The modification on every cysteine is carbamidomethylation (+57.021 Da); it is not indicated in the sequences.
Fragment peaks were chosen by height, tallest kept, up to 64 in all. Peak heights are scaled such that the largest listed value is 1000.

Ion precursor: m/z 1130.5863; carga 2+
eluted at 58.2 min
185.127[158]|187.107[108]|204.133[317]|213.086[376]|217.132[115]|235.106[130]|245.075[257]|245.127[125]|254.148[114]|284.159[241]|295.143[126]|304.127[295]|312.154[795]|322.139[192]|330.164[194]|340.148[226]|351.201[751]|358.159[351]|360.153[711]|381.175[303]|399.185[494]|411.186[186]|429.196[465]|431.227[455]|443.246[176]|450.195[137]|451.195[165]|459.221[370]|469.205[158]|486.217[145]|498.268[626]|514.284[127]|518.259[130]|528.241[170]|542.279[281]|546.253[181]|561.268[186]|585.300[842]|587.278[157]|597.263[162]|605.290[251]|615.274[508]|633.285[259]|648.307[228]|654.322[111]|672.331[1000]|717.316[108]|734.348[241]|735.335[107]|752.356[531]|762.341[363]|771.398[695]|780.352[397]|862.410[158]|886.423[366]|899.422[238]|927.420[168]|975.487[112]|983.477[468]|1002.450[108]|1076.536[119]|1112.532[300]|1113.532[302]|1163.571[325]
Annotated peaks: 862.410 (y(8)), 975.487 (y(9) +I), 1076.536 (y(10) +T), 1163.571 (y(11) +S), 245.075 (b(2) +ED), 358.159 (b(3) +I), 429.196 (b(4) +A), 542.279 (b(5) +I), 340.148 (b(3)-18), 411.186 (b(4)-18), 330.164 (a(3)), 514.284 (a(5))
Candidate peptides:
1. EDIAIITDLISTIVDEEATAK (prob. 90%)
Modifications: none; Elemental formula: C98H166N22O38; Monoisotopic mass: 2259.1733 Da; Precursor error: -6.8 ppm; Bond coverage: 8 of 20; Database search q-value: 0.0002; Species: Flavobacterium johnsoniae; Neutral mass: 2259.158 Da; Residues the ladder does not order: E1-D2, I6-I10, V14-K21

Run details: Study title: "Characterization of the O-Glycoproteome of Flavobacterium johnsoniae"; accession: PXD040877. The sample under study is from Flavobacterium johnsoniae UW101. The sample: strain: UW101; material: soluble fraction; extract: SDS-PAGE gel bands, trypsin digest. Digestion: trypsin. The instrument was Orbitrap Fusion Lumos.